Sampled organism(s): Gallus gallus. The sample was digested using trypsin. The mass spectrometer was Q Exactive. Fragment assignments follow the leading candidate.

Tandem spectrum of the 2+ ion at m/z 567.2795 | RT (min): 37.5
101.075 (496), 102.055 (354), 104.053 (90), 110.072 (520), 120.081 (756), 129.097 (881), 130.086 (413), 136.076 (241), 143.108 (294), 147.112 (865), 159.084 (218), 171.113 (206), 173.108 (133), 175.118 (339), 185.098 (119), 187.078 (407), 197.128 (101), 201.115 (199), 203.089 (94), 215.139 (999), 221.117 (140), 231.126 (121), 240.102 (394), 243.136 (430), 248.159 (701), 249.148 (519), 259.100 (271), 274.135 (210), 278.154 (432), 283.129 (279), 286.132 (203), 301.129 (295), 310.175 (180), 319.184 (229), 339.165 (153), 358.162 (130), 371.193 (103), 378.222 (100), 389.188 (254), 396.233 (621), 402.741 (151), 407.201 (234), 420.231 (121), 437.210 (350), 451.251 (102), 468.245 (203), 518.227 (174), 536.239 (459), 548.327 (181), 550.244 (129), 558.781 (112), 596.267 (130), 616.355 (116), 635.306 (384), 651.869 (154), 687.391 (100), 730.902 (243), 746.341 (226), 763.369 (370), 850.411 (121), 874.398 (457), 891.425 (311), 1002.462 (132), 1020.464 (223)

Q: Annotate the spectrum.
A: [(147.112, "y1 +K"), (278.154, "y2 +M"), (407.201, "y3 +E"), (536.239, "y4 +E"), (635.306, "y5 +V"), (763.369, "y6 +Q"), (891.425, "y7 +Q"), (1020.464, "y8 +E"), (243.136, "b2 +LE"), (371.193, "b3 +Q"), (130.086, "y1-17"), (389.188, "y3-18"), (518.227, "y4-18"), (746.341, "y6-17"), (874.398, "y7-17"), (437.210, "y7-18^2"), (1002.462, "y8-18"), (215.139, "a2"), (358.162, "VEE internal"), (102.055, "imm. E"), (104.053, "imm. M")]

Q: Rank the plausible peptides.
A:
- LEQQVEEMK (almost certain)

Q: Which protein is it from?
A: Myosin-11 (MYH11, P10587), residues 1543 to 1551 (not unique: other genes encoding it, 1).